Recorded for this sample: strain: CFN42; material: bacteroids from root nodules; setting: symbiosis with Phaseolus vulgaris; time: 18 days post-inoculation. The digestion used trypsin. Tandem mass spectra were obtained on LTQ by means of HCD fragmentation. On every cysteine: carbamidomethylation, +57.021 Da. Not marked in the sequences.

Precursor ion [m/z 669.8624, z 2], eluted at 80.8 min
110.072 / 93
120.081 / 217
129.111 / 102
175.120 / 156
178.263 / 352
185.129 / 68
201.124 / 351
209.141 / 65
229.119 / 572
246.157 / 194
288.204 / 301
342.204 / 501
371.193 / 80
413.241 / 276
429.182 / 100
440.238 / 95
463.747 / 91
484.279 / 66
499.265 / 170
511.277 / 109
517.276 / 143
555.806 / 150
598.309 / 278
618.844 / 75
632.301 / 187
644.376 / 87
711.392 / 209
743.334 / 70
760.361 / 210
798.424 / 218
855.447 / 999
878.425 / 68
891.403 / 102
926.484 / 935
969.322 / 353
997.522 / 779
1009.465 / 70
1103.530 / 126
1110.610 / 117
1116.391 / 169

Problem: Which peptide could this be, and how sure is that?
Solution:
* DLLAAGSLSAGHAR [99%]

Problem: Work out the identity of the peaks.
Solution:
immonium H	110.072
y1	175.120
internal LA	185.129
a2	201.124
b2	229.119
y2	246.157
b3	342.204
b4	413.241
y4	440.238
y10++	463.747
b5	484.279
y11++	499.265
y5	511.277
y12++	555.806
y6	598.309
y7	711.392
y8	798.424
y9	855.447
y10	926.484
y11	997.522
y12	1110.610
Further peaks fit a co-eluting peptide: HGADEGDDGDFMQDGGDIR, 3+, precursor 669.60. Ions: y2 288.204, y5 517.276, y6 632.301, y7 760.361, y8 891.403, b10 969.322, b11 1116.391